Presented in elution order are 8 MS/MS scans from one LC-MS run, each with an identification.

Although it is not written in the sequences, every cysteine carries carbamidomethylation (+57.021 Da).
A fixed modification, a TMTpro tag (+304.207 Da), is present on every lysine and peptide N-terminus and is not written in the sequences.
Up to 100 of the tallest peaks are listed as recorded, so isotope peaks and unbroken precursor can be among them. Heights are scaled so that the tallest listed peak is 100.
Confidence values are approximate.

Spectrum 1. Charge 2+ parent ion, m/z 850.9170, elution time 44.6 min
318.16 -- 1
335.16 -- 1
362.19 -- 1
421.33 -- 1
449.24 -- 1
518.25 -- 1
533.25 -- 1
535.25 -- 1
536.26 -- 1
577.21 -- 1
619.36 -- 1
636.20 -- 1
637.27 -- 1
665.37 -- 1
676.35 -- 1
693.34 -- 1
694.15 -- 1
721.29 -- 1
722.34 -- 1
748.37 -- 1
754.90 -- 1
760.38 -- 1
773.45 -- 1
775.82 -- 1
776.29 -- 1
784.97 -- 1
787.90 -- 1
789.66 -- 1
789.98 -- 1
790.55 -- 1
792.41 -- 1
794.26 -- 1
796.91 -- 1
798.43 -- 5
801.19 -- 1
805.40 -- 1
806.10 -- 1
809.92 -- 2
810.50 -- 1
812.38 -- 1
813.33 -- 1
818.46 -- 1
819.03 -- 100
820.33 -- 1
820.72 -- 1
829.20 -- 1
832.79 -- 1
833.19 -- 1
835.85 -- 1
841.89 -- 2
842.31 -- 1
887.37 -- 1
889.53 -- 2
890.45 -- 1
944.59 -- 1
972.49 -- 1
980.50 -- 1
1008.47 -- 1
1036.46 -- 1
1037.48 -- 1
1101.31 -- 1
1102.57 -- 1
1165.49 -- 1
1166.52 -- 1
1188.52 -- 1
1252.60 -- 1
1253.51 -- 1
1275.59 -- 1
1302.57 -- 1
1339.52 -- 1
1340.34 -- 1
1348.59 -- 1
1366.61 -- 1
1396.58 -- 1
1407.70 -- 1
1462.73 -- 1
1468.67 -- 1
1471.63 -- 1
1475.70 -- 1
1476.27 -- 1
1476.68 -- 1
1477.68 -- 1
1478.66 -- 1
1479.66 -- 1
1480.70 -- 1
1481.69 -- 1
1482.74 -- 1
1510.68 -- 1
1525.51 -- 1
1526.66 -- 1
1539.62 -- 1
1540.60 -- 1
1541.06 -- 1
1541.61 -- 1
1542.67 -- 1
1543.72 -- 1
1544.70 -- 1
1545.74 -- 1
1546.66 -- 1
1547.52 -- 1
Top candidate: GSSEM(+15.99)PVGTSICR, good, 90%
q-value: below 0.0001; Protein: Streptogrisin-C (Serine protease C) (SGPC) (KY5_6144, A0A291QHT4); Measured neutral mass: 1699.819 Da
Annotated peaks: no assignments

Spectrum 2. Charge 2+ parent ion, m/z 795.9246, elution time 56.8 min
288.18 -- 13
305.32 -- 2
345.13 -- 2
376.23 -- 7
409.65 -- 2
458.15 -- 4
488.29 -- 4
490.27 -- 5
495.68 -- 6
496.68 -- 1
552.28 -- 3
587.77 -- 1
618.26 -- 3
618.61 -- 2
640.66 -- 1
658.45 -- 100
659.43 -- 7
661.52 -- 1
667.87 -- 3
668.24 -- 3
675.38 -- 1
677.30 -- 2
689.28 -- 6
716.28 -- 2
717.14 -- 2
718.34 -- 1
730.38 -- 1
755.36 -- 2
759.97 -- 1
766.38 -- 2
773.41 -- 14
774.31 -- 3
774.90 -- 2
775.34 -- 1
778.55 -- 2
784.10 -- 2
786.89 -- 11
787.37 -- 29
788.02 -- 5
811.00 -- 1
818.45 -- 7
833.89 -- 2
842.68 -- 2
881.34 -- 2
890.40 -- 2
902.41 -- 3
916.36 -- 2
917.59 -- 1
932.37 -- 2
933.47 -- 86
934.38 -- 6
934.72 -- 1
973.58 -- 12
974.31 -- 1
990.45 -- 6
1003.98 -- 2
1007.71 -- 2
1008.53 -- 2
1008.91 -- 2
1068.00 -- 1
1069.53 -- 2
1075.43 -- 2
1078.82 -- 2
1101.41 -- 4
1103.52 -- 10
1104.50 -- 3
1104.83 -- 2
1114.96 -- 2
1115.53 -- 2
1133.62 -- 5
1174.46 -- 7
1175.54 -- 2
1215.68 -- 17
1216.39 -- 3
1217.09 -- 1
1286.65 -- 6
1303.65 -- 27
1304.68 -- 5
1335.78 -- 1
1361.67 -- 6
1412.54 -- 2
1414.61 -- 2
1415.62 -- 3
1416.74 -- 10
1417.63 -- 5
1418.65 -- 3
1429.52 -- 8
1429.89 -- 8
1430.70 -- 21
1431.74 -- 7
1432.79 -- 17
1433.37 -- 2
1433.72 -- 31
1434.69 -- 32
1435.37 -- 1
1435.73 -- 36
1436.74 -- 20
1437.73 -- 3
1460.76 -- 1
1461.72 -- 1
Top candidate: ANQAEDGIAELR, firm, 99%
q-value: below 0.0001; Protein: Cell division protein FtsZ (ftsZ, A0A291Q5K3); Measured neutral mass: 1589.835 Da
Annotated peaks:
- 288.18: y(2)
- 488.29: y(4)
- 658.45: y(6)
- 773.41: y(7)
- 902.41: y(8)
- 973.58: y(9)
- 1215.68: y(11)
- 376.23: b(1)
- 490.27: b(2)
- 618.26: b(3)
- 689.28: b(4)
- 818.45: b(5)
- 933.47: b(6)
- 990.45: b(7)
- 1103.52: b(8)
- 1174.46: b(9)
- 1303.65: b(10)
- 1416.74: b(11)
- 1286.65: b(10)-NH3
- 786.89: precursor-H2O++
- 659.43: y(6) 13C
- 774.31: y(7) 13C
- 934.38: b(6) 13C
- 1104.50: b(8) 13C
- 1175.54: b(9) 13C
- 1304.68: b(10) 13C
- 1417.63: b(11) 13C

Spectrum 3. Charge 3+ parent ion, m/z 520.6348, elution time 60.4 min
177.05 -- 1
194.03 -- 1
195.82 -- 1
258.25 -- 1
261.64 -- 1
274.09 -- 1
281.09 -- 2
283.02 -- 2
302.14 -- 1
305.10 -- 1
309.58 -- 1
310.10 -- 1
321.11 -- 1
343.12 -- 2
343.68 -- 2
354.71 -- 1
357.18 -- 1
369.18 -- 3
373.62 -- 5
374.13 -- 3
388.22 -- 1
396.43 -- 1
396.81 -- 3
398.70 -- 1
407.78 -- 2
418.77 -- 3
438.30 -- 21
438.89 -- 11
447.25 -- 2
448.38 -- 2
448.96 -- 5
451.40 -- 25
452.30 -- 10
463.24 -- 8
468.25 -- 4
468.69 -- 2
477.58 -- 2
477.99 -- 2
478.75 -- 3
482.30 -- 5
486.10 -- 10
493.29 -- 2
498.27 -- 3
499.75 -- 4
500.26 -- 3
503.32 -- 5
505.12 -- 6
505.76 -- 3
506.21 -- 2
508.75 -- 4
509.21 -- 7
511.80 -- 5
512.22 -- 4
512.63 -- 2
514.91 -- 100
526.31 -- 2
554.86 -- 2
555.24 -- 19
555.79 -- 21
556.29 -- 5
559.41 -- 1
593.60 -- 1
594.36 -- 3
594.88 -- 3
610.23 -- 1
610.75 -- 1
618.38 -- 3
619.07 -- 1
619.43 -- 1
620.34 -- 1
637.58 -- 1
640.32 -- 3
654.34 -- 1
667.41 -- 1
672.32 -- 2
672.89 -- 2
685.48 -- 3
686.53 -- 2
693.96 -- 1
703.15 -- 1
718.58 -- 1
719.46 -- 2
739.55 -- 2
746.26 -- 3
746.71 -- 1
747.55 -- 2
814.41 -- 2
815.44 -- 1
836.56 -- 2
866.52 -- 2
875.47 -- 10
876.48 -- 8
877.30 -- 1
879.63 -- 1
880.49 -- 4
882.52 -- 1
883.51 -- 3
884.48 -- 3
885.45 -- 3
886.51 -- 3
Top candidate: EALQEYAK, good, 95%
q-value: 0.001; Protein: Oligopeptide ABC transporter, periplasmic oligopeptide-binding protein OppA (KY5_0067, A0A291Q0Q4); Measured neutral mass: 1558.883 Da
Annotated peaks:
- 451.40: y(1)
- 685.48: y(3)
- 618.38: b(3)
- 875.47: b(5)
- 438.30: b(5)++
- 555.79: b(7)++
- 514.91: precursor-H2O+++
- 452.30: y(1) 13C
- 686.53: y(3) 13C

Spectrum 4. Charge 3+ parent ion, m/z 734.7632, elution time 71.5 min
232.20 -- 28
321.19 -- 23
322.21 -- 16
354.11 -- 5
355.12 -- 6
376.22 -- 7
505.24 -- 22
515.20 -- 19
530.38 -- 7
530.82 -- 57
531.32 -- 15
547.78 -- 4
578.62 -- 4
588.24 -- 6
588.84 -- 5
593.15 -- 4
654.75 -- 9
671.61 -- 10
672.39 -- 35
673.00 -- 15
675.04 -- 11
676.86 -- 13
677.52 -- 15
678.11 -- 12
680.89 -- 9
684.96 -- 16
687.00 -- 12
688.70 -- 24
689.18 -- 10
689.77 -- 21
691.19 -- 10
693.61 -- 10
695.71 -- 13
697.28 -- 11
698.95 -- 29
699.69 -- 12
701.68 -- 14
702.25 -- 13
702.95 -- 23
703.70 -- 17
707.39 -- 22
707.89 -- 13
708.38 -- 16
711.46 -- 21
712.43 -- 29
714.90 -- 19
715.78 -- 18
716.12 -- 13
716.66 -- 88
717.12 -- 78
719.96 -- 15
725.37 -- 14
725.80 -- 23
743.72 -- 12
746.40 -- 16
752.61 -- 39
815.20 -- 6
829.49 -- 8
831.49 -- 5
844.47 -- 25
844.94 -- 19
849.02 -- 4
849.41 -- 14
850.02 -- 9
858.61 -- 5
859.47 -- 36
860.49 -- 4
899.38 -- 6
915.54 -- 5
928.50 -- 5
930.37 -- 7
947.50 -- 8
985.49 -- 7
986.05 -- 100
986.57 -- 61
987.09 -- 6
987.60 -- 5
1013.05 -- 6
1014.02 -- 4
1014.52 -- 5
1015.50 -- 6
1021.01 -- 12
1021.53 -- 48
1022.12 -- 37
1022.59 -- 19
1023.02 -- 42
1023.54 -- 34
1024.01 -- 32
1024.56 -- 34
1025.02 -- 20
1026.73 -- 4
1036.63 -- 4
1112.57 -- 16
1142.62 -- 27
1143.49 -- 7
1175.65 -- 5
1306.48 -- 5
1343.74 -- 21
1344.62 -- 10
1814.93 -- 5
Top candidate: AEIQIPADIKPADGR, firm, 99%
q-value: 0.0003; Protein: Phosphoserine aminotransferase (serC, A0A291QAX7); Measured neutral mass: 2201.268 Da
Annotated peaks:
- 232.20: y(2)
- 515.20: y(5)
- 947.50: y(6)
- 530.82: y(7)++
- 1175.65: y(8)
- 588.24: y(8)++
- 1343.74: y(10)
- 672.39: y(10)++
- 849.41: y(13)++
- 376.22: b(1)
- 505.24: b(2)
- 746.40: b(4)
- 859.47: b(5)
- 1142.62: b(8)
- 844.47: b(10)++
- 986.05: b(13)++
- 1014.52: b(14)++
- 719.96: y(11)-H2O++
- 831.49: a(5)
- 860.49: b(5) 13C
- 1143.49: b(8) 13C
- 1344.62: y(10) 13C

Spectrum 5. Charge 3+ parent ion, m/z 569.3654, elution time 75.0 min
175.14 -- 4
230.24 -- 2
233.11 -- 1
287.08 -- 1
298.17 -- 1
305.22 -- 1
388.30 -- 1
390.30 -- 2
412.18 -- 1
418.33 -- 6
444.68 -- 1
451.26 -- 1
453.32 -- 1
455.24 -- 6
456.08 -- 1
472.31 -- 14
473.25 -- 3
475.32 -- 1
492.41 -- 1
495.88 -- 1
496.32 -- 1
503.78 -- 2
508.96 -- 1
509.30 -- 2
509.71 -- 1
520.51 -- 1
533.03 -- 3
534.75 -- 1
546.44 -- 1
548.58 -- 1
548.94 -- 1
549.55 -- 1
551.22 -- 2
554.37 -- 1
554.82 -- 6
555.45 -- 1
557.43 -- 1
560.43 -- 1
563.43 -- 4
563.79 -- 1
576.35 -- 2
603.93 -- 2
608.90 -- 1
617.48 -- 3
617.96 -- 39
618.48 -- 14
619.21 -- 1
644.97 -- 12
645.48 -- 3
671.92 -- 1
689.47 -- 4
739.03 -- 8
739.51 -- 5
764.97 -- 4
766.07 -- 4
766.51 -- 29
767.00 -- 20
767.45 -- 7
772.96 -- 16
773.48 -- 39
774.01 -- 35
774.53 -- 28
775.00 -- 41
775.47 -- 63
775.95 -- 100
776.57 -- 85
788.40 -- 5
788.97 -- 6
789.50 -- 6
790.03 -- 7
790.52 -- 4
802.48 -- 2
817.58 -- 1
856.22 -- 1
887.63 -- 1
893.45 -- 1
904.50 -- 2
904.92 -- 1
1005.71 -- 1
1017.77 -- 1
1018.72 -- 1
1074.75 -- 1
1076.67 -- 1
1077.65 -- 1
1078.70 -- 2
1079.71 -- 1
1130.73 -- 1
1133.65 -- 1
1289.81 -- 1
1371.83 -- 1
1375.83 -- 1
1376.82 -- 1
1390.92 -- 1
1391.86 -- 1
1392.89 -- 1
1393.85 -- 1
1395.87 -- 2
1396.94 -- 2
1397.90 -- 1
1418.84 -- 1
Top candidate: LGTLLKPAER, good, 90%
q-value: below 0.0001; Protein: Glutathione hydrolase proenzyme (KY5_6696, A0A291QJS0); Measured neutral mass: 1705.074 Da
Annotated peaks:
- 175.14: y(1)
- 472.31: y(4)
- 509.30: y(6)++
- 644.97: y(9)++
- 418.33: b(1)
- 576.35: b(3)
- 689.47: b(4)
- 617.96: b(6)++
- 766.51: b(9)++
- 455.24: y(4)-NH3
- 563.43: precursor-H2O+++
- 456.08: y(4)-NH3 13C
- 473.25: y(4) 13C

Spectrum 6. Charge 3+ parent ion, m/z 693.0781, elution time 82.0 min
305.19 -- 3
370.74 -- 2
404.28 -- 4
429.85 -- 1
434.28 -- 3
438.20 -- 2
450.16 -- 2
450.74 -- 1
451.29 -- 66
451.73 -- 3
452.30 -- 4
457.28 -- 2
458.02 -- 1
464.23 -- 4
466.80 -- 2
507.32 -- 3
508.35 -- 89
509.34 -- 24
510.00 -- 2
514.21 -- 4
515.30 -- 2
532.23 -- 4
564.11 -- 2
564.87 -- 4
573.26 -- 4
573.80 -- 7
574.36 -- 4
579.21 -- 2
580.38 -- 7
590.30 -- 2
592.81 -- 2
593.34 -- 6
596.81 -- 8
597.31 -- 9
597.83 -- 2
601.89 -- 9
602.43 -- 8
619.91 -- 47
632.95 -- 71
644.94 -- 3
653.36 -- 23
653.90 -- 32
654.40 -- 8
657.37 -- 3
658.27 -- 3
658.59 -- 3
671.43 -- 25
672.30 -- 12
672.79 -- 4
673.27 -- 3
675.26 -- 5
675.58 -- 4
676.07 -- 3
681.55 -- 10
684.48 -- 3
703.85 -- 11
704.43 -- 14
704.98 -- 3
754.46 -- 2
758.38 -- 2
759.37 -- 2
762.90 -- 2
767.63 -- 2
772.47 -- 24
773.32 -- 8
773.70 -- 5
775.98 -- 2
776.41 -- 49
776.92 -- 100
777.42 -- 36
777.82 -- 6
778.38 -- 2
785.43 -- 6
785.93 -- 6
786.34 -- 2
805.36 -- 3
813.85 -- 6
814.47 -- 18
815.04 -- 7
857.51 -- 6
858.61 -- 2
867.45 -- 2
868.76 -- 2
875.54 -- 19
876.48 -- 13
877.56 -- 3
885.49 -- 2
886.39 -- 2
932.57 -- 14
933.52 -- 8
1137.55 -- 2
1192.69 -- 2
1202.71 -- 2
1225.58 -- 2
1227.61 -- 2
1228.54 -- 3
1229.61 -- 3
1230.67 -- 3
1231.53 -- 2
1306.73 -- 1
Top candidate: VVATTVGPYLTYGK, firm, 99%
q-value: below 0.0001; Protein: Putative membrane protein (KY5_7092c, A0A291QJW4); Measured neutral mass: 2076.212 Da
Annotated peaks:
- 451.29: y(1)
- 508.35: y(2)
- 671.43: y(3)
- 772.47: y(4)
- 573.26: y(7)++
- 1202.71: y(8)
- 601.89: y(8)++
- 404.28: b(1)
- 574.36: b(3)
- 675.58: b(4)
- 875.54: b(6)
- 932.57: b(7)
- 466.80: b(7)++
- 1192.69: b(9)
- 597.31: b(9)++
- 703.85: b(11)++
- 785.43: b(12)++
- 857.51: b(6)-H2O
- 776.92: b(12)-H2O++
- 653.36: b(10)++ or y(3)-H2O
- 509.34: y(2) 13C
- 672.30: y(3) 13C
- 773.32: y(4) 13C
- 858.61: b(6)-H2O 13C
- 876.48: b(6) 13C
- 933.52: b(7) 13C

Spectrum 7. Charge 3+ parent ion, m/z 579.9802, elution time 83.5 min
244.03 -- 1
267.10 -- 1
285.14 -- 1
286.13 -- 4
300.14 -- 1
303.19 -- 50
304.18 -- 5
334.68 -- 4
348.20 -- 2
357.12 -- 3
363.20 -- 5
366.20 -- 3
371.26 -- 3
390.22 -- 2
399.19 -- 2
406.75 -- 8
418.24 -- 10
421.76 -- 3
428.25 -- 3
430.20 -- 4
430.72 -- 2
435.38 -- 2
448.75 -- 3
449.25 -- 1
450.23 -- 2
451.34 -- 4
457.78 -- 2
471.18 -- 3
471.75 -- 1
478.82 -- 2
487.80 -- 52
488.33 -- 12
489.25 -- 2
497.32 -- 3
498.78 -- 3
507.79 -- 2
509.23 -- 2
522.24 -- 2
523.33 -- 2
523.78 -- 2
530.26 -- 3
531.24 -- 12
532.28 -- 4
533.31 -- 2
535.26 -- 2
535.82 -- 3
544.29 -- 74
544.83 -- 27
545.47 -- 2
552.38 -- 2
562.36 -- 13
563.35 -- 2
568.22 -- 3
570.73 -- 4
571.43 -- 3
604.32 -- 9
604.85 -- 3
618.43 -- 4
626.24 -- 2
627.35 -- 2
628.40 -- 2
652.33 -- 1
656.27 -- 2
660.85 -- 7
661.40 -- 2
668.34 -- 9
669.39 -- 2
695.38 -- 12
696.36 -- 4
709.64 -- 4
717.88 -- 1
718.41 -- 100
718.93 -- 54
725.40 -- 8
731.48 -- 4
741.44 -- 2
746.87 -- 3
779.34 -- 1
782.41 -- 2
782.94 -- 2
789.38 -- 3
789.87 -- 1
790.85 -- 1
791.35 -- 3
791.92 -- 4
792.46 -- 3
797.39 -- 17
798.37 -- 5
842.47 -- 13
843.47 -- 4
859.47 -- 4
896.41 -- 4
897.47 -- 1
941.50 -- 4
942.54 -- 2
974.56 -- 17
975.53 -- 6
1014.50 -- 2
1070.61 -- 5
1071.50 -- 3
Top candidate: IYNFVEHLDQR, firm, 99%
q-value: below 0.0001; Measured neutral mass: 1736.919 Da
Annotated peaks:
- 303.19: y(2)
- 418.24: y(3)
- 531.24: y(4)
- 668.34: y(5)
- 334.68: y(5)++
- 797.39: y(6)
- 896.41: y(7)
- 448.75: y(7)++
- 695.38: b(3)
- 842.47: b(4)
- 941.50: b(5)
- 1070.61: b(6)
- 535.82: b(6)++
- 604.32: b(7)++
- 718.41: b(9)++
- 286.13: y(2)-NH3
- 532.28: y(4) 13C
- 669.39: y(5) 13C
- 696.36: b(3) 13C
- 798.37: y(6) 13C
- 843.47: b(4) 13C
- 897.47: y(7) 13C
- 942.54: b(5) 13C
- 1071.50: b(6) 13C

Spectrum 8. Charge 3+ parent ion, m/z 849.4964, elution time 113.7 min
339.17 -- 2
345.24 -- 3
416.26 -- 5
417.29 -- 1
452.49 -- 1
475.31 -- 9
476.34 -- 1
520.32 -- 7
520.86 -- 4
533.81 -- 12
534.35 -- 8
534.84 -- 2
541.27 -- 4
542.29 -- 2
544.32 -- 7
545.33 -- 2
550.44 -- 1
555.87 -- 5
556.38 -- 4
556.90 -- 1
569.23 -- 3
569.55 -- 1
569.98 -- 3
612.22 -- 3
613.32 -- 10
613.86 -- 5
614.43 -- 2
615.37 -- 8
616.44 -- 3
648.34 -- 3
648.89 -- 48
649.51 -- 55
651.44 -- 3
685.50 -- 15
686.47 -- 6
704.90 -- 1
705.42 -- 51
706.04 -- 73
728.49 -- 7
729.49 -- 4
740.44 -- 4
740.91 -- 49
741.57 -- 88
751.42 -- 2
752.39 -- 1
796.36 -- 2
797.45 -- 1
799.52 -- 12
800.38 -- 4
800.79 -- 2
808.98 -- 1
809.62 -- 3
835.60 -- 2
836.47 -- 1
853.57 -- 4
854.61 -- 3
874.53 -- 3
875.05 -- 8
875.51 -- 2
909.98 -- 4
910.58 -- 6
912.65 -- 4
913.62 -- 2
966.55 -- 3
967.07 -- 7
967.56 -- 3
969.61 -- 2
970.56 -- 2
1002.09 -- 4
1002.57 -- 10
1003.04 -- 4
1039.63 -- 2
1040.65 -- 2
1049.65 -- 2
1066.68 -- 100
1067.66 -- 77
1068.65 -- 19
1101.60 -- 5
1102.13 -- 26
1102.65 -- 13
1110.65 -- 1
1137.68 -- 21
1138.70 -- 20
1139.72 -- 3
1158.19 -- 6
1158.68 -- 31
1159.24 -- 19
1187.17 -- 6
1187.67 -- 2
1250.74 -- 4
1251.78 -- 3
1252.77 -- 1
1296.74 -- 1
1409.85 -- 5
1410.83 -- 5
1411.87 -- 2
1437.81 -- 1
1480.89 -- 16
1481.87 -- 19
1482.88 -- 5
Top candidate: GIPLPAWADALAPGIALAQAIGR, firm, 99%
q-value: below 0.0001; Protein: Phosphatidylglycerol--prolipoprotein diacylglyceryl transferase (lgt, A0A291Q656); Measured neutral mass: 2545.467 Da
Annotated peaks:
- 345.24: y(3)
- 416.26: y(4)
- 544.32: y(5)
- 615.37: y(6)
- 728.49: y(7)
- 799.52: y(8)
- 912.65: y(9)
- 969.61: y(10)
- 1066.68: y(11)
- 533.81: y(11)++
- 1137.68: y(12)
- 1250.74: y(13)
- 475.31: b(2)
- 685.50: b(4)
- 853.57: b(6)
- 613.32: b(9)++
- 648.89: b(10)++
- 1409.85: b(11)
- 705.42: b(11)++
- 1480.89: b(12)
- 740.91: b(12)++
- 1002.57: b(18)++
- 1102.13: b(20)++
- 1158.19: b(21)++
- 417.29: y(4) 13C
- 476.34: b(2) 13C
- 545.33: y(5) 13C
- 616.44: y(6) 13C
- 686.47: b(4) 13C
- 729.49: y(7) 13C
- 800.38: y(8) 13C
- 854.61: b(6) 13C
- 913.62: y(9) 13C
- 1067.66: y(11) 13C
- 1251.78: y(13) 13C
- 1410.83: b(11) 13C

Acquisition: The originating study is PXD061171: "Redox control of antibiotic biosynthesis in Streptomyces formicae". Sampled organism(s): Streptomyces formicae. The sample: material: whole-cell biomass; medium: SFM agar; time: 5 days growth. Peptides were generated by digestion with trypsin. Acquisition details: instrument Orbitrap Eclipse, fragmentation CID. Fragment tolerance: 0.5 m/z.